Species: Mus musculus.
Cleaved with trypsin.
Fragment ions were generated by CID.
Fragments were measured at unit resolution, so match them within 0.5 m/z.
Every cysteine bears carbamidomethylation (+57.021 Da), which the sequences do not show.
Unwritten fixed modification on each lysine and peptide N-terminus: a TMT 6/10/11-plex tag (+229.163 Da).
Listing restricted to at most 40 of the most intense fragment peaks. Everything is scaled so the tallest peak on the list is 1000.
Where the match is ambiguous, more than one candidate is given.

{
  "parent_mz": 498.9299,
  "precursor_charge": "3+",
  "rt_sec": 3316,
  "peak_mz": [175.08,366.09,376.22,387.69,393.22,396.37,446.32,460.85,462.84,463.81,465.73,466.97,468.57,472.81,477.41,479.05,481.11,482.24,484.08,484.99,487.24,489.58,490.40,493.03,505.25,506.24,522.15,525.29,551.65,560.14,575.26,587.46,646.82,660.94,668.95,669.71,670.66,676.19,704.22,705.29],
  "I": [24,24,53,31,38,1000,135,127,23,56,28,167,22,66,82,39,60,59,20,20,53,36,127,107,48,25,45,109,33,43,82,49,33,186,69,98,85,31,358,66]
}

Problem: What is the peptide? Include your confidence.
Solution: SEEEIREAFR, probability 99%

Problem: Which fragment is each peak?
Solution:
175.08	y(1)
393.22	y(3)
396.37	y(6)++
446.32	b(2)
460.85	y(7)++
487.24	b(6)++
493.03	precursor-H2O+++
522.15	y(4)
525.29	y(8)++
575.26	b(3)
587.46	b(8)++
660.94	b(9)++
704.22	b(4)
705.29	b(4) 13C

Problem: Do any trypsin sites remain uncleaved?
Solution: The count is 1, after R6.

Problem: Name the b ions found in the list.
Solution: b2, b3, b4, b6, b8 and b9.